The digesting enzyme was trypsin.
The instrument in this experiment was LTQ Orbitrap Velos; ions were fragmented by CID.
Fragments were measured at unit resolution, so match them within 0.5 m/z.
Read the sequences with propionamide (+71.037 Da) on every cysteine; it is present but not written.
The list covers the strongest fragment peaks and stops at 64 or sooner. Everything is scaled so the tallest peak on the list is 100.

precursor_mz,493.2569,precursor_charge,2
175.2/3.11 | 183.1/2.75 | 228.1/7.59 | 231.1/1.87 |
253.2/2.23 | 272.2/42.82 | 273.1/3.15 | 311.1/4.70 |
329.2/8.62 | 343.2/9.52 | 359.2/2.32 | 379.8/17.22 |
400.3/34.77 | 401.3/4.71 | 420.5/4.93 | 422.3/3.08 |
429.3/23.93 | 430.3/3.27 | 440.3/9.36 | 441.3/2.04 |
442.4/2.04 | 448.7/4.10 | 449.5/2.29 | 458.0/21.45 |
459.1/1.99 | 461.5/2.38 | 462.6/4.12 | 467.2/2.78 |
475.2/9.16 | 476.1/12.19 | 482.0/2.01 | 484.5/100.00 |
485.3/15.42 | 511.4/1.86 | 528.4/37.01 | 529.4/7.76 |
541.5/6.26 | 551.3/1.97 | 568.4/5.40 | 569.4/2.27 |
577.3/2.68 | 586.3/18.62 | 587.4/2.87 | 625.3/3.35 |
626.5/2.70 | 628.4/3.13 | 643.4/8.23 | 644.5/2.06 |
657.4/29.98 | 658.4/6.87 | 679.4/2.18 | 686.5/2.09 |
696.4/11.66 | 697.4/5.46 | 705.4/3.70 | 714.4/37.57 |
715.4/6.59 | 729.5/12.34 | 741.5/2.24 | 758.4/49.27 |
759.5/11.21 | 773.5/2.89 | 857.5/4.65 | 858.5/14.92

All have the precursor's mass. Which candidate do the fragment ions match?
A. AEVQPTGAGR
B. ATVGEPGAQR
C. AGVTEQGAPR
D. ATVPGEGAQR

AGVTEQGAPR (C). Count of matched b and y ions: 7 for A, 7 for B, 16 for C and 4 for D.

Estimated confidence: almost certain, 99%
Peak identities: p-H2O^2 at 484.5, y7 at 758.4, y2 at 272.2, b8 at 714.4, y5 at 528.4, y4 at 400.3, y6 at 657.4, y8^2 at 429.3, y9^2 at 458.0, b6 at 586.3, y7^2 at 379.8, b8-H2O at 696.4, y7 M+1 at 759.5, y3 at 343.2, b5-H2O at 440.3, b4 at 329.2, b7 at 643.4, y5 M+1 at 529.4, b3 at 228.1, y6 M+1 at 658.4, b8 M+1 at 715.4, b6-H2O at 568.4, y4 M+1 at 401.3, b4-H2O at 311.1, y8 at 857.5, b7-H2O at 625.3, y1 at 175.2, b6 M+1 at 587.4, y7-NH3 at 741.5, b7 M+1 at 644.5, b5-H2O M+1 at 441.3